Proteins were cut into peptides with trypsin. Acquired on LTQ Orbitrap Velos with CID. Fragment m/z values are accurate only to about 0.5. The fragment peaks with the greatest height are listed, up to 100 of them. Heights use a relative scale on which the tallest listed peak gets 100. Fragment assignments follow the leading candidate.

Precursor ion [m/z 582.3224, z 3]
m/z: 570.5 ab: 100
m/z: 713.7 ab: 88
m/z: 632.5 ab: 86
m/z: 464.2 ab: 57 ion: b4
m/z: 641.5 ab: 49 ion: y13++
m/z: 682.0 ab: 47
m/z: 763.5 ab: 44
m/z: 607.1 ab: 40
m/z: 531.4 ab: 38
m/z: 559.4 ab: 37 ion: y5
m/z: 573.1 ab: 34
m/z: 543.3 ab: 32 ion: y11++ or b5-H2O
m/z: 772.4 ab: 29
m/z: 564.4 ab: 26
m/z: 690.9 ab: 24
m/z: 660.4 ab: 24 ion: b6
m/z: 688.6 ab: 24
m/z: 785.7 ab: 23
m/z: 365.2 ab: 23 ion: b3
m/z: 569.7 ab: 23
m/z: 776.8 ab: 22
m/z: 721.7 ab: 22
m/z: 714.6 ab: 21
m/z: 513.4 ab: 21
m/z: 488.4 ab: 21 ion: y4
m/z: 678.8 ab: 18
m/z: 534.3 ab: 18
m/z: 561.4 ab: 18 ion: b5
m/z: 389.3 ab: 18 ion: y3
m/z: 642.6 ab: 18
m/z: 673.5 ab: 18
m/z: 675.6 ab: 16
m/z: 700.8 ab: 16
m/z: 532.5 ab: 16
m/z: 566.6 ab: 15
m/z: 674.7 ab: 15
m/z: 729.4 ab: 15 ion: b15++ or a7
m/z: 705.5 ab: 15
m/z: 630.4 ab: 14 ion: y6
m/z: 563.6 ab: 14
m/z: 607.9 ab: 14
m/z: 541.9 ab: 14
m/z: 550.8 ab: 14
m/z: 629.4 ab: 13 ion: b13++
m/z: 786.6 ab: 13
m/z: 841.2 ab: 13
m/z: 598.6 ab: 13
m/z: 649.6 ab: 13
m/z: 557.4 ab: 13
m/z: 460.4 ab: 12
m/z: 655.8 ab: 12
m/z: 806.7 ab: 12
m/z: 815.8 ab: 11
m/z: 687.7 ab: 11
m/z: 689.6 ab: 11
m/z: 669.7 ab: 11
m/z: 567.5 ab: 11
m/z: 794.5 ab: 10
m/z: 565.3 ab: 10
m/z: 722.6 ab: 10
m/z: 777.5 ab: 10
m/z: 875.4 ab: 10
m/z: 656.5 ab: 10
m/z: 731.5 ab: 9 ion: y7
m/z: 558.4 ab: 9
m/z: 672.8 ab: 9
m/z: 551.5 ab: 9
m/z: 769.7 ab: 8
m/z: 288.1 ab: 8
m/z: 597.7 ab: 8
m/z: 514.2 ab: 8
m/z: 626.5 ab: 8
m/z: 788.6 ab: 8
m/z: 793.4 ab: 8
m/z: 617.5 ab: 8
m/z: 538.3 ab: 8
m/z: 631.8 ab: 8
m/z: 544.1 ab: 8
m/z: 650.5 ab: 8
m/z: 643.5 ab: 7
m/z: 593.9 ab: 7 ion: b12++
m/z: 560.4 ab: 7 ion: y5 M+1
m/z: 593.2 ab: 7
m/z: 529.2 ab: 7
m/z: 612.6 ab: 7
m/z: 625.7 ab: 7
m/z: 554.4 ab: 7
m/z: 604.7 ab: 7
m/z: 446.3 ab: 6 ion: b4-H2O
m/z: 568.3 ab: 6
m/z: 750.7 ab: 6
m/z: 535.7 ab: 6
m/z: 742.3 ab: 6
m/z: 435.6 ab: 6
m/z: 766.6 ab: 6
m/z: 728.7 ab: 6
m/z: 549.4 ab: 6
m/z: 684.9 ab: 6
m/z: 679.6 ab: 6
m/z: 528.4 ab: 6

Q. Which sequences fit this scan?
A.
1) NSYVPVPLSGTAAVTLR, 0.99

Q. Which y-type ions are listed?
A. y3, y4, y5, y6, y7 and y13.